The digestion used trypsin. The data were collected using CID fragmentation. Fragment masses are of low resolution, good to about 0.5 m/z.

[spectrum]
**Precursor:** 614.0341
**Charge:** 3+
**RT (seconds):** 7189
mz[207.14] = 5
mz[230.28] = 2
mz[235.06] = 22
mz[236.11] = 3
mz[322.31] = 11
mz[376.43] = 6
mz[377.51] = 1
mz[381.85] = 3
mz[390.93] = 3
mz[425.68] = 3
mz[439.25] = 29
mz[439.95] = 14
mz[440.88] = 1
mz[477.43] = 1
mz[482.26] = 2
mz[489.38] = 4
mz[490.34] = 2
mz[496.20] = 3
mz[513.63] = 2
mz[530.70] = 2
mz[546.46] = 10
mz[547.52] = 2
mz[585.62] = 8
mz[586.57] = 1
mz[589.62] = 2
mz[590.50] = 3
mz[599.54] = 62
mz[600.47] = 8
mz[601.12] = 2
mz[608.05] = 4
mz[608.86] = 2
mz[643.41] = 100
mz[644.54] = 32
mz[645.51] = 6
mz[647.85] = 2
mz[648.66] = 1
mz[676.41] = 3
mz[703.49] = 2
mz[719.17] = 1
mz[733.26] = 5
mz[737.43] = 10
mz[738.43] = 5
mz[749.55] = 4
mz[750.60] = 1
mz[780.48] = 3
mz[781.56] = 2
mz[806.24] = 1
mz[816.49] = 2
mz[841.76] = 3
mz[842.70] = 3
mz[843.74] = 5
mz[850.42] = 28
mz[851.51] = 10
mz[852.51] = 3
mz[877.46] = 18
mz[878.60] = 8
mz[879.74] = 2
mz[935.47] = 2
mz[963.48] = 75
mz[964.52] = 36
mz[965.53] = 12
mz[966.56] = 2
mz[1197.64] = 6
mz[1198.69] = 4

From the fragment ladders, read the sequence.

The precursor sits at m/z 614.0341 with charge 3+, so the neutral mass is 1839.080 Da.

Reading from the C-terminal end, the y series starts at water plus a proton (19.018):
y1 376.43: +357.41 = K(+229.16)
y2 489.38: +112.95 = L/I
y3 546.46: +57.08 = G
y4 643.41: +96.95 = P
y5 780.48: +137.07 = H
y6 877.46: +96.98 = P
Final y -> MH+: 962.63 = residues not identified by this step

Start at 1.007 (a proton) and follow the b series from the N-terminus:
b 737.43: +736.42 = residues not identified by this step
b 850.42: +112.99 = L/I
b 963.48: +113.06 = L/I
b 1197.64: +234.16 = a mass that would fit A + Y, or F + S, or H + P, or M(+15.99) + S

Reading, N- to C-terminus: [gap 736.42]LLPHPGLK[TMT6plex] (unresolved stretches are given as masses). Any L could be I.

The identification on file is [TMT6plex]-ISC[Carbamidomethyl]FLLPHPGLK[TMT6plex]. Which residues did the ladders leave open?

736.42 Da is [TMT6plex]-ISC[Carbamidomethyl]F, whose residues add up to 736.378.
Its calculated mass is 1839.085 Da, and the precursor gives 1839.080.

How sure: very strong, 99%
Ions assigned: 376.43 y1; 489.38 y2; 546.46 y3; 643.41 y4; 322.31 y4++; 780.48 y5; 390.93 y5++; 877.46 y6; 439.25 y6++; 749.55 y11++; 737.43 b4; 850.42 b5; 963.48 b6; 482.26 b6++; 1197.64 b8; 599.54 b8++; 676.41 b10++; 377.51 y1 isotope; 490.34 y2 isotope; 547.52 y3 isotope; 644.54 y4 isotope; 738.43 b4 isotope; 781.56 y5 isotope; 851.51 b5 isotope; 878.60 y6 isotope; 964.52 b6 isotope; 1198.69 b8 isotope